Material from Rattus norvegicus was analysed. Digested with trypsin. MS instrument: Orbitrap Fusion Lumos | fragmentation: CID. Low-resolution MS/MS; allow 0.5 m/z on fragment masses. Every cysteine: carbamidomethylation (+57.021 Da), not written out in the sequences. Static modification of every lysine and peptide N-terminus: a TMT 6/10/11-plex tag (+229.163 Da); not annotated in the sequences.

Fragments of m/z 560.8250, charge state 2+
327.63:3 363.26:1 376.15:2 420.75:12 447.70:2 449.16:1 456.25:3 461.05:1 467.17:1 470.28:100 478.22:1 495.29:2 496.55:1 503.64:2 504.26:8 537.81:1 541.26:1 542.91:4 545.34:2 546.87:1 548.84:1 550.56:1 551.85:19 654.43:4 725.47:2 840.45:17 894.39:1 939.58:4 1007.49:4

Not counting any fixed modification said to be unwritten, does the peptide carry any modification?
No, there is none to report.

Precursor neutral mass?
It is 1119.635 Da, since (m/z − 1.00728) × 2 gives that value.

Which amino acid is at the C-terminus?
Tyrosine, Y.

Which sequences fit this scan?
1. TPLIADVY (confidence 99%)

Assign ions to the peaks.
prec-H2O++ (551.85) | b6+ (840.45) | b7+ (939.58) | b4+ (654.43) | b5+ (725.47)